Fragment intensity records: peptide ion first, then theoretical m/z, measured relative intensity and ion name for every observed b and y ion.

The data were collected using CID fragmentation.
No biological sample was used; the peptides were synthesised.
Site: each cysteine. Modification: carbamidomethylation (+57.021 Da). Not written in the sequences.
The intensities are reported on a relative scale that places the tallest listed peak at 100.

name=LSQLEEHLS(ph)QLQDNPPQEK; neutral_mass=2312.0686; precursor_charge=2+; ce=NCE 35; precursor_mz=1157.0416
• 404.214 → 2 (y3),
• 501.267 → 20 (y4),
• 534.770 → 2 (y9^2),
• 571.309 → 2 (b5),
• 598.320 → 100 (y5),
• 682.298 → 1 (y11^2),
• 700.351 → 2 (b6),
• 712.362 → 69 (y6),
• 827.389 → 16 (y7),
• 837.410 → 11 (b7),
• 950.494 → 27 (b8),
• 955.448 → 12 (y8),
• 1019.468 → 16 (b17^2),
• 1056.984 → 3 (y17^2),
• 1068.532 → 19 (y9),
• 1083.989 → 4 (b18^2),
• 1100.500 → 50 (y18^2),
• 1117.493 → 14 (b9),
• 1196.591 → 7 (y10),
• 1245.551 → 3 (b10),
• 1358.635 → 9 (b11),
• 1363.589 → 8 (y11),
• 1476.673 → 1 (y12),
• 1486.694 → 14 (b12),
• 1601.721 → 38 (b13),
• 1613.732 → 5 (y13),
• 1715.764 → 49 (b14)

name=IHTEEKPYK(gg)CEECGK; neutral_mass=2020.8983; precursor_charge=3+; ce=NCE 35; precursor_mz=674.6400
• 251.150 → 22 (b2),
• 352.198 → 1 (b3),
• 364.165 → 3 (y3),
• 481.241 → 1 (b4),
• 493.208 → 2 (y4),
• 512.713 → 1 (y7^2),
• 610.283 → 2 (b5),
• 620.820 → 2 (b9^2),
• 622.250 → 2 (y5),
• 642.771 → 12 (y9^2),
• 706.818 → 4 (y10^2),
• 765.356 → 1 (b11^2),
• 771.340 → 6 (y11^2),
• 782.281 → 3 (y6),
• 829.878 → 1 (b12^2),
• 835.431 → 8 (b7),
• 886.385 → 100 (y13^2),
• 938.404 → 3 (b14^2),
• 1024.419 → 1 (y7),
• 1284.535 → 3 (y9)

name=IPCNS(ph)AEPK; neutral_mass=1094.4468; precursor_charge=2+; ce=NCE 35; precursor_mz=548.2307
• 211.144 → 2 (b2),
• 244.166 → 37 (y2),
• 306.125 → 1 (y5^2),
• 371.175 → 4 (b3),
• 373.208 → 7 (y3),
• 443.162 → 54 (y7^2),
• 444.245 → 10 (y4),
• 485.218 → 6 (b4),
• 491.689 → 100 (y8^2),
• 611.244 → 2 (y5),
• 652.216 → 1 (b5),
• 723.253 → 8 (b6),
• 725.287 → 3 (y6),
• 852.296 → 28 (b7),
• 885.317 → 3 (y7),
• 949.349 → 3 (b8),
• 982.370 → 3 (y8)

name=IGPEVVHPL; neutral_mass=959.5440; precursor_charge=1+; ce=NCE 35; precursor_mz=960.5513
• 366.214 → 4 (y3),
• 496.277 → 2 (b5),
• 564.350 → 1 (y5),
• 595.345 → 2 (b6),
• 732.404 → 100 (b7),
• 790.446 → 4 (y7),
• 829.457 → 4 (b8),
• 847.467 → 3 (y8)

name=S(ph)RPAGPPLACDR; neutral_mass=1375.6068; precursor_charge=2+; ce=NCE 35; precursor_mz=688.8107
• 323.639 → 1 (b6^2),
• 324.107 → 35 (b2),
• 414.705 → 2 (y7^2),
• 450.177 → 2 (y3),
• 492.197 → 3 (b4),
• 521.214 → 7 (y4),
• 527.261 → 8 (y10^2),
• 549.218 → 7 (b5),
• 605.311 → 49 (y11^2),
• 634.298 → 3 (y5),
• 646.271 → 2 (b6),
• 731.350 → 2 (y6),
• 828.403 → 9 (y7),
• 856.408 → 6 (b8),
• 885.425 → 6 (y8),
• 927.445 → 3 (b9),
• 956.462 → 3 (y9),
• 1053.515 → 100 (y10),
• 1087.475 → 1 (b10),
• 1202.502 → 12 (b11)

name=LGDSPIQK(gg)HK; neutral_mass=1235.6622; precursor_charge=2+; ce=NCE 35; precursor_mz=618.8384
• 284.172 → 3 (y2),
• 286.140 → 3 (b3),
• 373.172 → 7 (b4),
• 384.230 → 1 (y5^2),
• 432.756 → 19 (y6^2),
• 476.272 → 100 (y7^2),
• 526.310 → 14 (y3),
• 533.786 → 15 (y8^2),
• 545.786 → 3 (b9^2),
• 562.296 → 25 (y9^2),
• 583.309 → 6 (b6),
• 654.368 → 10 (y4),
• 711.367 → 2 (b7),
• 767.452 → 4 (y5),
• 864.505 → 29 (y6),
• 951.537 → 3 (y7),
• 953.505 → 6 (b8),
• 1090.564 → 6 (b9)

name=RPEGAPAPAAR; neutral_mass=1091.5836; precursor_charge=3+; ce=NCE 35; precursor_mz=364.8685
• 207.627 → 53 (y4^2),
• 246.156 → 2 (y2),
• 254.161 → 1 (b2),
• 256.135 → 13 (b5^2),
• 291.672 → 68 (y6^2),
• 304.661 → 36 (b6^2),
• 317.193 → 6 (y3),
• 327.190 → 4 (y7^2),
• 340.180 → 100 (b7^2),
• 355.701 → 2 (y8^2),
• 388.706 → 3 (b8^2),
• 414.246 → 77 (y4),
• 440.225 → 3 (b4),
• 485.283 → 4 (y5),
• 511.262 → 43 (b5),
• 582.336 → 10 (y6),
• 679.352 → 21 (b7)